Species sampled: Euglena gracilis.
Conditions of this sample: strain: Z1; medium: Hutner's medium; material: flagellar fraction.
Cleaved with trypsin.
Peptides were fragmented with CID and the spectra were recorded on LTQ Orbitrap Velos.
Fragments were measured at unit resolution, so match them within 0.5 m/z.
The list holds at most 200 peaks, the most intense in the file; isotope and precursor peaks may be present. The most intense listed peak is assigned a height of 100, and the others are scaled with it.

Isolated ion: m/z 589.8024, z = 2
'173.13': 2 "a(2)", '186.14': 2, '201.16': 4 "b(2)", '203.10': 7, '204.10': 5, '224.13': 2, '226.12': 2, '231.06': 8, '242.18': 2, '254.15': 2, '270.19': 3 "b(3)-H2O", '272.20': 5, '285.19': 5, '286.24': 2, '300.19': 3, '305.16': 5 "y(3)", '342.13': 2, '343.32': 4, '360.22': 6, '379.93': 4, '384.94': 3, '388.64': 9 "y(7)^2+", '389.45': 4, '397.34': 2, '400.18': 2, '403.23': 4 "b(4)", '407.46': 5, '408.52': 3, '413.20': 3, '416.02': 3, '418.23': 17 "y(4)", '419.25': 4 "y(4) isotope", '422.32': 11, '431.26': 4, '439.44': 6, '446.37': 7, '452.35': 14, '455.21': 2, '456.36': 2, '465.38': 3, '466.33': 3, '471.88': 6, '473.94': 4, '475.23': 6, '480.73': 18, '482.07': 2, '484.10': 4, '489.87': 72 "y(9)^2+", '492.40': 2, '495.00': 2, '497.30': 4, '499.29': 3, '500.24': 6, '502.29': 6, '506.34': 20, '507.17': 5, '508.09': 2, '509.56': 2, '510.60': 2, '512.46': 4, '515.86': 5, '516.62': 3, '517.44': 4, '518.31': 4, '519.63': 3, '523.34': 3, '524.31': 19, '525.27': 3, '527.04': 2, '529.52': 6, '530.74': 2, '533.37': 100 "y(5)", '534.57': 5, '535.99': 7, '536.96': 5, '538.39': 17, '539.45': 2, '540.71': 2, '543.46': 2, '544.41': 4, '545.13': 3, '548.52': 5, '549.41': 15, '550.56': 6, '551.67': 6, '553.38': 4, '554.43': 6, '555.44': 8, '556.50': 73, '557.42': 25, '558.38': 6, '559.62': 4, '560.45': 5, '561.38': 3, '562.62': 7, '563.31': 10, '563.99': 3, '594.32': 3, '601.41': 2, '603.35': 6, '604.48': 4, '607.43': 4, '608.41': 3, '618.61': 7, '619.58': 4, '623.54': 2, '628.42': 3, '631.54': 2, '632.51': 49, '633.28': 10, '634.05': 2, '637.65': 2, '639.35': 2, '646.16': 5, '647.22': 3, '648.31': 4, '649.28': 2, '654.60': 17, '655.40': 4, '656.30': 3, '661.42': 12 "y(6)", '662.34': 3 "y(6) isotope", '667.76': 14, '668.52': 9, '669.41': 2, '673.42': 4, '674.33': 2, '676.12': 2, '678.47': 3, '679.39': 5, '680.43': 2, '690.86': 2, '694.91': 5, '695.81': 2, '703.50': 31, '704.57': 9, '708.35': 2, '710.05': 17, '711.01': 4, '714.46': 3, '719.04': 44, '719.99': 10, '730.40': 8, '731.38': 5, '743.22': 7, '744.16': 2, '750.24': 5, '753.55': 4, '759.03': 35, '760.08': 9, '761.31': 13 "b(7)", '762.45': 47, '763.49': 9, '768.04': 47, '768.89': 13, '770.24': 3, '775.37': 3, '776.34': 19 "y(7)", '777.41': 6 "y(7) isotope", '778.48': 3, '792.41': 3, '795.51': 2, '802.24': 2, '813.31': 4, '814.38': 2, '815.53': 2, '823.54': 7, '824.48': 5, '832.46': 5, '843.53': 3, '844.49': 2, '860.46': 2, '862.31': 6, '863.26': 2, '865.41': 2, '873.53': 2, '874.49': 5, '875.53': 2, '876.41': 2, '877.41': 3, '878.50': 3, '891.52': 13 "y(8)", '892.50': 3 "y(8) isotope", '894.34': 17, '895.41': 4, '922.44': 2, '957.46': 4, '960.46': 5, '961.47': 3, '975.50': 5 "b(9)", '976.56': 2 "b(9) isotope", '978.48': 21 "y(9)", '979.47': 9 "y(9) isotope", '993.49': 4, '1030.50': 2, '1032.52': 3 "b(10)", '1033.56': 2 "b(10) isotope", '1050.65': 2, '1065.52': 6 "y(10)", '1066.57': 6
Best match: LSSDDKDLTGK - very high
Elemental formula: C48H83N13O21
Theoretical neutral mass: 1177.5826 Da
Error: +6.4 ppm
Matched intensity: 23%
Bond coverage: 10 of 10
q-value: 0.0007
Protein match: Elongation factor 2 (EF2, Q9M655)
Location: 274-284